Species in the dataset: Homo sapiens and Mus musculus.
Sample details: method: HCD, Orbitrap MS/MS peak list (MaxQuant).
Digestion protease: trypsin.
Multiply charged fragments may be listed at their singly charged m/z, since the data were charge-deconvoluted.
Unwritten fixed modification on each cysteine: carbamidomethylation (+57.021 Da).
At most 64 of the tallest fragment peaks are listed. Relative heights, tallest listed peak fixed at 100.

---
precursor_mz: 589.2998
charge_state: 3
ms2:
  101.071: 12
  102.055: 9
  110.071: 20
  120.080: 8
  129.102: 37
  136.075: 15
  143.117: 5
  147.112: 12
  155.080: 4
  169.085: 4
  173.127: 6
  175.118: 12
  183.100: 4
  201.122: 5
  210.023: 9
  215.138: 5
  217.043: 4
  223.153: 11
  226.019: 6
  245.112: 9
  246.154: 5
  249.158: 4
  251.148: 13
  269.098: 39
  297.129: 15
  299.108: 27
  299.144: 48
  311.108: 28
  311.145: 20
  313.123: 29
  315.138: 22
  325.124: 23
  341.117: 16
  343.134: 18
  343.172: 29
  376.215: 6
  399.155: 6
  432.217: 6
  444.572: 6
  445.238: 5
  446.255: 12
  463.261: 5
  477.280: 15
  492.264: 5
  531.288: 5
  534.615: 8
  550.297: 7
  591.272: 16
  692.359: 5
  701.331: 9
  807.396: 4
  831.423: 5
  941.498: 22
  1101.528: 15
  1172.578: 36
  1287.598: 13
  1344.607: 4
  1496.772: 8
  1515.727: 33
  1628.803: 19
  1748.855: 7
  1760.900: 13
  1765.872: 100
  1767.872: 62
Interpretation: HLDIAQEQGDKVGEAR
How sure: near certain, 99%
Formula: C73H120N24O27
Calculated mass: 1764.8755 Da
Precursor error: +1.2 ppm
Bond coverage: 9 of 15
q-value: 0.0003
Species: Mus musculus
Residues whose order the peaks leave open: D3-A5, Q6-E7, G9-K11, G13-E14
Marked peaks: p = 1765.872 | y14 = 1515.727 | immonium H = 110.071 | y15 = 1628.803 | b2 = 251.148 | immonium Q = 101.071 | y1 = 175.118 | a2 = 223.153 | immonium E = 102.055 | b5 = 550.297 | y4 = 432.217 | y2 = 246.154 | y5 = 531.288 | y8 = 831.423 | b7 = 807.396